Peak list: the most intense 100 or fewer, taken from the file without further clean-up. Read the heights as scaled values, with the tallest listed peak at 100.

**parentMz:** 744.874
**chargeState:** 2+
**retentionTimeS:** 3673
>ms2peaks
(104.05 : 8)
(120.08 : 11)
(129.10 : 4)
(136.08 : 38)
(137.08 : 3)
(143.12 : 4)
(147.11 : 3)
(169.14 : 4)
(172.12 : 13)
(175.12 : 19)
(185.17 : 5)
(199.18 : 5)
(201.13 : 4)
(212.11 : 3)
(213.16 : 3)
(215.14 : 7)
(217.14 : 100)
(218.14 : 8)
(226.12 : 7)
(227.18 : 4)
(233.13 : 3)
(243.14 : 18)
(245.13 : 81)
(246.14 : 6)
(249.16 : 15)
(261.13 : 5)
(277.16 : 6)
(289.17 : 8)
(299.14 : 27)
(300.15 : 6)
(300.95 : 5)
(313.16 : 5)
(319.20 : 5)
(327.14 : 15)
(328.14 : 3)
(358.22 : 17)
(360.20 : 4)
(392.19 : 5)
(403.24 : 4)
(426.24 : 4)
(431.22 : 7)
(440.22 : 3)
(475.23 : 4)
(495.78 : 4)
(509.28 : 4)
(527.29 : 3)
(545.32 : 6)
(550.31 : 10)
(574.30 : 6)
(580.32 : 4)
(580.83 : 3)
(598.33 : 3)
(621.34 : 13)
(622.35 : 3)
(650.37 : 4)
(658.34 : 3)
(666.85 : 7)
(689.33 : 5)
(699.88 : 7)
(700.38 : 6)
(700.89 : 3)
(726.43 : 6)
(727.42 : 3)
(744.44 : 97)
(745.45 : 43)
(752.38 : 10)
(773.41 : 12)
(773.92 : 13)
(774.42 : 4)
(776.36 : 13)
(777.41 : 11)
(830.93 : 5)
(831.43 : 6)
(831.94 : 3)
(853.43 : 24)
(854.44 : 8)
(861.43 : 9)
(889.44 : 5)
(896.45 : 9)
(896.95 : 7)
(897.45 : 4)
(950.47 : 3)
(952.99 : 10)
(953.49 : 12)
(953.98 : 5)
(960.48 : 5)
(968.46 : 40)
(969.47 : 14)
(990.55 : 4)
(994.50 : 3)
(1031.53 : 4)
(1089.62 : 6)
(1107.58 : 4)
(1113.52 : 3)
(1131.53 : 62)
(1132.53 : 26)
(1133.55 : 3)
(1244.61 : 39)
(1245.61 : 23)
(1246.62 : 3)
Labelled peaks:
175.12	y(1)
403.24	y(3)
550.31	y(4)
621.34	y(5)
752.38	y(6)
853.43	y(7)
968.46	y(8)
1131.53	y(9)
1244.61	y(10)
245.13	b(2)
358.22	b(3)
1113.52	y(9)-H2O
217.14	a(2)
199.18	internal II-CO
227.18	internal II
249.16	internal IY-CO
277.16	internal IY
392.19	internal IYD
104.05	immonium M
120.08	immonium F
136.08	immonium Y
137.08	immonium Y M+1
218.14	a(2) M+1
246.14	b(2) M+1
622.35	y(5) M+1
854.44	y(7) M+1
969.47	y(8) M+1
1132.53	y(9) M+1
1245.61	y(10) M+1
1246.62	y(10) M+2
Best hit: MIIYDTMAFLDR
ID confidence: confident, 99%
Modifications: none | Molecular formula: C67H105N15O19S2 | Share of listed intensity explained: 52% | Cleavages seen: 9 of 11 | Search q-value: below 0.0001 | Neutral mass: 1487.733 Da | Stretches of unproven order: M1-I2, L10-D11

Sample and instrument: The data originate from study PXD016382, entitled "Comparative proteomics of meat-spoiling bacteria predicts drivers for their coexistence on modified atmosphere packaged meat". Digestion enzyme: trypsin. Acquisition: HCD on Q Exactive HF-X.